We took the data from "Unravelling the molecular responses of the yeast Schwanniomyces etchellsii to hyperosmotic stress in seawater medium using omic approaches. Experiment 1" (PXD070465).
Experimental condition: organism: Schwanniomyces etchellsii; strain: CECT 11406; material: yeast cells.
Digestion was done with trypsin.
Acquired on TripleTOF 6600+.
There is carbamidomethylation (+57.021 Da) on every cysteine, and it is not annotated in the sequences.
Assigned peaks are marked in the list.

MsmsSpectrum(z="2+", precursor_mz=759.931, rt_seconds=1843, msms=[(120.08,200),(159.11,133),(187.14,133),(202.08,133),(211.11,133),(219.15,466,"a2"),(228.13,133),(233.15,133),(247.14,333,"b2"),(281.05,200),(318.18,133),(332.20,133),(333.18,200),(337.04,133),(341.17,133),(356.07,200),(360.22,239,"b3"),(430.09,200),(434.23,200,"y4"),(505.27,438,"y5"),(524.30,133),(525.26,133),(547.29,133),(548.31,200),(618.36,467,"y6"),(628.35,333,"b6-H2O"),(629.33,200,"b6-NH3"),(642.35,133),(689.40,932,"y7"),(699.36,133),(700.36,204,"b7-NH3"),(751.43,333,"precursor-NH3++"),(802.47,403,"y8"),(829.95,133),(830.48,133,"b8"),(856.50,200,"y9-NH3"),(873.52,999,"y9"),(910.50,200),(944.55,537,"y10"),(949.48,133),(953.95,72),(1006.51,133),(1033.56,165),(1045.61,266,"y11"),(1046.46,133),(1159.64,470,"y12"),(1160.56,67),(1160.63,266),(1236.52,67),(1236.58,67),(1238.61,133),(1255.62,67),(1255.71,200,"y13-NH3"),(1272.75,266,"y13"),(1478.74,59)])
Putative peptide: FVLNTAALAIATTGR
Posterior probability: 0.90
Next best: n/a
Mods: none
Order not fixed by the main ion series: F1-V2, T12-R15